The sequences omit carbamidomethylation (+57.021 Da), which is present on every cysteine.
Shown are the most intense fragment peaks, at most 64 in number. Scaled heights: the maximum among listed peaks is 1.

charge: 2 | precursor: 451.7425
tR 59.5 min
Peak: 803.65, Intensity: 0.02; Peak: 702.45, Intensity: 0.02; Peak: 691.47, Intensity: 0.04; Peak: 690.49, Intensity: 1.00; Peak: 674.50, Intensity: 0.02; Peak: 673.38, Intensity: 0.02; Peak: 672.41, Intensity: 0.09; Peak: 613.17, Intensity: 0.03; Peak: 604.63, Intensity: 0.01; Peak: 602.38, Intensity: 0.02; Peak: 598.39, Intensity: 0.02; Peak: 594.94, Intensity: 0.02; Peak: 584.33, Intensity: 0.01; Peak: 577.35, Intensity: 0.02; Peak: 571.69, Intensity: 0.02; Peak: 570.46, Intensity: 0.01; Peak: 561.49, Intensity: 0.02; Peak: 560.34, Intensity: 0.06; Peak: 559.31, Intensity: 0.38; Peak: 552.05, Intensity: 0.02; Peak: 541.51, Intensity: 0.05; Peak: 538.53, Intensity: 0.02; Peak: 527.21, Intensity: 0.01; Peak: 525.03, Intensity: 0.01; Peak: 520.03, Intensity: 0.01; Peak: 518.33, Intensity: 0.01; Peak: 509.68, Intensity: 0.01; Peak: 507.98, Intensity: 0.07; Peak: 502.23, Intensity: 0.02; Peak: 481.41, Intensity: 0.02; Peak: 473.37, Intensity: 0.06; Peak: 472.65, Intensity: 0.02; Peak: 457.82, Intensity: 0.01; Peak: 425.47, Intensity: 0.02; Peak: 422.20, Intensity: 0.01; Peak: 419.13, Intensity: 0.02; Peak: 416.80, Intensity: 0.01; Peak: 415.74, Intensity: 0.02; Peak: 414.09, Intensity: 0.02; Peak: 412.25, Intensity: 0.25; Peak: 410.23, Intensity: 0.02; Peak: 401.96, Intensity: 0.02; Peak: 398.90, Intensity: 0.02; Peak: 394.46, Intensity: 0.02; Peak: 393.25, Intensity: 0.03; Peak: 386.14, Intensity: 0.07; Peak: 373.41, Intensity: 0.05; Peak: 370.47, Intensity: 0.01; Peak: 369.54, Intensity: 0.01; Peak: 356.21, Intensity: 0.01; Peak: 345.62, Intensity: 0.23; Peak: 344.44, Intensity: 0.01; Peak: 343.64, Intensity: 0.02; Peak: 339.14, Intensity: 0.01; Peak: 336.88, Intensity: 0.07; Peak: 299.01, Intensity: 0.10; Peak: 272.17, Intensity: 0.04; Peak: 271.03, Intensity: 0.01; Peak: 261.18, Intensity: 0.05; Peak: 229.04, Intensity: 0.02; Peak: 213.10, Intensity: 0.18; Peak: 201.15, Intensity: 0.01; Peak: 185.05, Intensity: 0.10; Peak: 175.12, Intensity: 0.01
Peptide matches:
1. VLMEGTPR | 99%
Cleavages seen: 6 of 7
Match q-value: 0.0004
Neutral mass: 901.470 Da
Residues the ladder does not order: P7-R8
Annotation:
| m/z | ion |
|---|---|
| 185.05 | a2+ |
| 213.10 | b2+ |
| 272.17 | y2+ |
| 345.62 | y6++ |
| 373.41 | y3+ |
| 412.25 | y4-H2O+ |
| 473.37 | b4+ |
| 559.31 | y5+ |
| 560.34 | y5+ iso1 |
| 672.41 | y6-H2O+ |
| 690.49 | y6+ |
| 691.47 | y6+ iso1 |
| 803.65 | y7+ |

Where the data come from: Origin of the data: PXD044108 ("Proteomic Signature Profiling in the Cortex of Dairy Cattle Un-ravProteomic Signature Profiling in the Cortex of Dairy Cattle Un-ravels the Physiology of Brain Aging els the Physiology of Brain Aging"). Sampled organism(s): Bos taurus. Experimental condition: material: brain cortex; health: healthy; treatment: aged (16-24 years). The protein sample was treated with trypsin for digestion. Tandem mass spectra were obtained on LTQ Orbitrap by means of CID fragmentation. Fragment m/z values are accurate only to about 0.5.